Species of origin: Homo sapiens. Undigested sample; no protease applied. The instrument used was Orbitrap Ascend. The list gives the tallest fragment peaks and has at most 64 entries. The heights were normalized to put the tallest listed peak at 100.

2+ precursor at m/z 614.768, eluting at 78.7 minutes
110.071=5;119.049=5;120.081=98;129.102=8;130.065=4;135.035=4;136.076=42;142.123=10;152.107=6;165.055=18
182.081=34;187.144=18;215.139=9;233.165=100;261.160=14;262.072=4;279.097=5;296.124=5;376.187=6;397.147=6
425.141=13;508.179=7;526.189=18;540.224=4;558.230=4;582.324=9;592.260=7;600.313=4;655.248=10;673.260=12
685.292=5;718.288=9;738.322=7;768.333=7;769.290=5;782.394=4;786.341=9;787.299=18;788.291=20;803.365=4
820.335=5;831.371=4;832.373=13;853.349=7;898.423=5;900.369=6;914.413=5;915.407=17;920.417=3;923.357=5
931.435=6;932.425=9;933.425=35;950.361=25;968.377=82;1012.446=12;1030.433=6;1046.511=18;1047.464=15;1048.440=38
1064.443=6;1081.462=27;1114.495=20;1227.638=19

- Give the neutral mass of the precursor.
  M = (m/z − 1.00728) × 2 = 1227.521 Da.

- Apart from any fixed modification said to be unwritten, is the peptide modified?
  None to report.

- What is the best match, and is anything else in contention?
  - FLDDGHTFNY (confidence 0.99)

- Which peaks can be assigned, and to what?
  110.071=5 imm H;119.049=5 ?;120.081=98 imm F;129.102=8 ?;130.065=4 ?;135.035=4 ?;136.076=42 imm Y;142.123=10 ?;152.107=6 ?;165.055=18 ?
182.081=34 y1;187.144=18 ?;215.139=9 ?;233.165=100 a2;261.160=14 b2;262.072=4 ?;279.097=5 y2-NH3;296.124=5 y2;376.187=6 b3;397.147=6 ?
425.141=13 int. DDGH;508.179=7 ?;526.189=18 ?;540.224=4 ?;558.230=4 ?;582.324=9 ?;592.260=7 ?;600.313=4 ?;655.248=10 ?;673.260=12 ?
685.292=5 b6;718.288=9 ?;738.322=7 y6;768.333=7 b7-H2O;769.290=5 ?;782.394=4 ?;786.341=9 b7;787.299=18 ?;788.291=20 ?;803.365=4 ?
820.335=5 ?;831.371=4 ?;832.373=13 ?;853.349=7 y7;898.423=5 ?;900.369=6 ?;914.413=5 ?;915.407=17 b8-H2O;920.417=3 ?;923.357=5 ?
931.435=6 ?;932.425=9 ?;933.425=35 ?;950.361=25 y8-H2O;968.377=82 y8;1012.446=12 ?;1030.433=6 b9-NH3;1046.511=18 ?;1047.464=15 b9;1048.440=38 ?
1064.443=6 y9-NH3;1081.462=27 y9;1114.495=20 ?;1227.638=19 ?

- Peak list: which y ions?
  y1, y2, y6, y7, y8 and y9.

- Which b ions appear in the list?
  b2, b3, b6, b7 and b9.

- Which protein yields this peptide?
  Neutral alpha-glucosidase AB (GANAB, Q14697), residues 845 to 854.